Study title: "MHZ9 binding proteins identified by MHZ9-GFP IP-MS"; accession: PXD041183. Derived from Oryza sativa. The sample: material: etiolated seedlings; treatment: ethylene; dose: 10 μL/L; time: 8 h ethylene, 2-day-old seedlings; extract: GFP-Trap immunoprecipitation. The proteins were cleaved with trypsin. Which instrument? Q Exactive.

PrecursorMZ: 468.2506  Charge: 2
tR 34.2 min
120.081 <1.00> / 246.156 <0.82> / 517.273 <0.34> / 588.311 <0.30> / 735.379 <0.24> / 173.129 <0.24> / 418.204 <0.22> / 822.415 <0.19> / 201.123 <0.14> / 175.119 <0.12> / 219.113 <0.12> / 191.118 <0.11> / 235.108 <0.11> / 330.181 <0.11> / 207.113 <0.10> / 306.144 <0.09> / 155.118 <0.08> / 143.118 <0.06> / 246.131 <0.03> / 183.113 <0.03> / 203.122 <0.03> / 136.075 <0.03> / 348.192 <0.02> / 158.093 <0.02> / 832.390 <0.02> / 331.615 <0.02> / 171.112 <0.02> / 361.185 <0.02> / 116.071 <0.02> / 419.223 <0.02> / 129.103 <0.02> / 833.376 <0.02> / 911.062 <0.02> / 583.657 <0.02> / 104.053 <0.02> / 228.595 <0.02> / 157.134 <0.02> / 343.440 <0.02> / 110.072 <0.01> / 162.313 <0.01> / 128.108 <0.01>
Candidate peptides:
#1 LSFAVGDAR [almost certain]
Precursor mass error: -0.6 ppm
Intensity explained: 91%
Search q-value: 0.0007
Measured neutral mass: 934.487 Da
What each peak is:
120.081  F immonium
143.118  internal AV-CO
158.093  y1-NH3
171.112  internal AV
173.129  a2
175.119  y1
183.113  b2-H2O
191.118  internal FA-CO
201.123  b2
207.113  internal SF-CO
219.113  internal FA
235.108  internal SF
246.156  y2
306.144  internal SFA
330.181  b3-H2O
348.192  b3
361.185  y3
418.204  y4
517.273  y5
588.311  y6
735.379  y7
822.415  y8